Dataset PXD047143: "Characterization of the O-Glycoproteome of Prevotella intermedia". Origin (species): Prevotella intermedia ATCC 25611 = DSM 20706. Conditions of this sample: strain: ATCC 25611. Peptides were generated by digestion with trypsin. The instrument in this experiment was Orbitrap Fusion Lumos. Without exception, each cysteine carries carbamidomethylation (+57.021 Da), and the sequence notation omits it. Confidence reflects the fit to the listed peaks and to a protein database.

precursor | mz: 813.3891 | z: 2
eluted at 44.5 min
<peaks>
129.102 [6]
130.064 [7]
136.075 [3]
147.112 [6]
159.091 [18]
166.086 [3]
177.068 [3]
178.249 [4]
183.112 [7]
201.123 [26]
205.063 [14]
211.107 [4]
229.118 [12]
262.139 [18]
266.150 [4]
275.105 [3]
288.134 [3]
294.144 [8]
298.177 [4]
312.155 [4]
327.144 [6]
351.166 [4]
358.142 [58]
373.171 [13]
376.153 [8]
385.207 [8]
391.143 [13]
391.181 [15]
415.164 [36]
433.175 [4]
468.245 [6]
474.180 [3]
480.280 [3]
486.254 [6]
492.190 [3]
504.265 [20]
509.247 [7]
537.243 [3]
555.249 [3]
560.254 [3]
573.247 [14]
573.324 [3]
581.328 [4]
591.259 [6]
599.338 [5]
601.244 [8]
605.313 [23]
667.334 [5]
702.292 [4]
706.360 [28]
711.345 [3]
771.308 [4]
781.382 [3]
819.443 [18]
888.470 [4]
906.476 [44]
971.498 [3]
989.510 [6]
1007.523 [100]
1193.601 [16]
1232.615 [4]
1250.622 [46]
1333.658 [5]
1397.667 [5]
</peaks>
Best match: EVM[Oxidation]GWTSLTTLEDK [weak, 50%] / EVM[Oxidation]GWTSLTTIEDK [weak, 50%]
I/L variants: identical fragment masses.
Observed mass: 1624.764 Da
Peak annotations, taking the likeliest candidate: 1007.52 = y9, 358.14 = b3-H2O, 1250.62 = y11, 906.48 = y8, 415.16 = b4-H2O, 706.36 = y6, 201.12 = a2, 605.31 = y5, 504.27 = y4, 159.09 = imm(W), 819.44 = y7, 262.14 = y2, 1193.60 = y10, 391.18 = y3, 205.06 = internal M[Oxidation]G, 391.14 = internal M[Oxidation]GW, 373.17 = y3-H2O, 229.12 = b2, 601.24 = b5-H2O, 376.15 = b3, 989.51 = y9-H2O, 129.10 = y1-H2O, 486.25 = y4-H2O, 147.11 = y1, 1333.66 = y12-CH4SO, 1397.67 = y12, 702.29 = b6-H2O, 211.11 = b2-H2O, 433.18 = b4, 1232.62 = y11-H2O, 888.47 = y8-H2O, 312.16 = b3-CH4SO, 288.13 = internal WT, 177.07 = internal M[Oxidation]G-CO, 492.19 = internal M[Oxidation]GWT